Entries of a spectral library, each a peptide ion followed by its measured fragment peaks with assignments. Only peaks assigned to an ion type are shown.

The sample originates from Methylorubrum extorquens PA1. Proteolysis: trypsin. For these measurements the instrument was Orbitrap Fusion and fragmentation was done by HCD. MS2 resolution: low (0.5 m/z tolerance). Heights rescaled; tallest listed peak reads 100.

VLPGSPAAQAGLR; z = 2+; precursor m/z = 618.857
175.2, Intensität 7 <y1>
185.1, Intensität 18 <a2>
213.1, Intensität 7 <b2>
392.3, Intensität 15 <y8²⁺>
435.9, Intensität 12 <y9²⁺>
512.9, Intensität 100 <y11²⁺>
544.3, Intensität 6 <y5>
569.4, Intensität 13 <y12²⁺>
609.9, Intensität 12 <p-H2O²⁺>
615.4, Intensität 11 <y6>
616.4, Intensität 2 <y6 iso1>
686.5, Intensität 6 <y7>
687.6, Intensität 3 <y7 iso1>
783.5, Intensität 33 <y8>
784.5, Intensität 8 <y8 iso1>
870.5, Intensität 7 <y9>
927.6, Intensität 10 <y10>
928.5, Intensität 3 <y10 iso1>
1024.6, Intensität 9 <y11>
1025.7, Intensität 4 <y11 iso1>
Certainty: 99%

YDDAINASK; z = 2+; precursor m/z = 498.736
129.1, Intensität 44 <y1-H2O>
147.2, Intensität 41 <y1>
234.1, Intensität 27 <y2>
251.1, Intensität 71 <a2>
279.1, Intensität 42 <b2>
394.0, Intensität 33 <b3>
419.2, Intensität 56 <y4>
420.3, Intensität 19 <y4 iso1>
532.4, Intensität 26 <y5>
560.3, Intensität 20 <b5-H2O>
603.4, Intensität 94 <y6>
718.4, Intensität 100 <y7>
719.3, Intensität 23 <y7 iso1>
833.4, Intensität 49 <y8>
Certainty: 99%